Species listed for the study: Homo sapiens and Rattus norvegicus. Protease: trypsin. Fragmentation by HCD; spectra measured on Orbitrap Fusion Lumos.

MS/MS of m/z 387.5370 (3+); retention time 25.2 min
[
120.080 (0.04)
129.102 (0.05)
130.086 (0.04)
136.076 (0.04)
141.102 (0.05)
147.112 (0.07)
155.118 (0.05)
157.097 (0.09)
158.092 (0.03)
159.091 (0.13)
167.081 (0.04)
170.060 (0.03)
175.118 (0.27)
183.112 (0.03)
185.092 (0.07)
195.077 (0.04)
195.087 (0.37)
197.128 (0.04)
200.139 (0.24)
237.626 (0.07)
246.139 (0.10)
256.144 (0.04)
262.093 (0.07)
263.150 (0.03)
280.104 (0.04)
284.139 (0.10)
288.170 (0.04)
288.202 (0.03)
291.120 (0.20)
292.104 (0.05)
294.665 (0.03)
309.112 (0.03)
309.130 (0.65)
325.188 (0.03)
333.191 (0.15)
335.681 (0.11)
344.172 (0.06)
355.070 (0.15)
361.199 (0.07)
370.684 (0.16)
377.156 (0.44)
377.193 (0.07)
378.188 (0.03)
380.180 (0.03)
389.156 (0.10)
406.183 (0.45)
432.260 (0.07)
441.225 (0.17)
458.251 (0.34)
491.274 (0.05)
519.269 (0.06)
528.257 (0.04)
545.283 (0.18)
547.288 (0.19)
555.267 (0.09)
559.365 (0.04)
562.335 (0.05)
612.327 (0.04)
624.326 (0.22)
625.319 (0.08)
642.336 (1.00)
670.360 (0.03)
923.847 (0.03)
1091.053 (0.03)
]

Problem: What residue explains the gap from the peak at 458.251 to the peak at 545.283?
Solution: They sit 87.032 apart, and that matches serine (S) (residue mass 87.032).

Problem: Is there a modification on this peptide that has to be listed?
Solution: No, none to report.

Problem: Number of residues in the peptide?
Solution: 10 residues long.

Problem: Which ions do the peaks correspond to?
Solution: 175.118 = y1+; 361.199 = y2+; 458.251 = y3+; 545.283 = y4+; 642.336 = y5+; 195.087 = b2+; 309.130 = b3+; 406.183 = b4+; 519.269 = b5+; 158.092 = y1-NH3+; 344.172 = y2-NH3+; 441.225 = y3-NH3+; 528.257 = y4-NH3+; 624.326 = y5-H2O+; 291.120 = b3-H2O+; 292.104 = b3-NH3+; 389.156 = b4-NH3+; 378.188 = a4+; 491.274 = a5+; 157.097 = int(PS-CO); 167.081 = int(PS-H2O); 185.092 = int(PS); 256.144 = int(PW-CO); 284.139 = int(PW); 325.188 = int(NPL); 159.091 = imm W

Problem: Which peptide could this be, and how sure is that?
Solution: GHNPLPSPWR
ID confidence: high, 99%

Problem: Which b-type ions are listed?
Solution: b2, b3, b4 and b5.

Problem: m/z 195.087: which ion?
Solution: The annotation at m/z 195.087 is b2+, which stands for the first 2 residues (GH), charge 1+.

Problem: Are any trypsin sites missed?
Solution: No missed sites.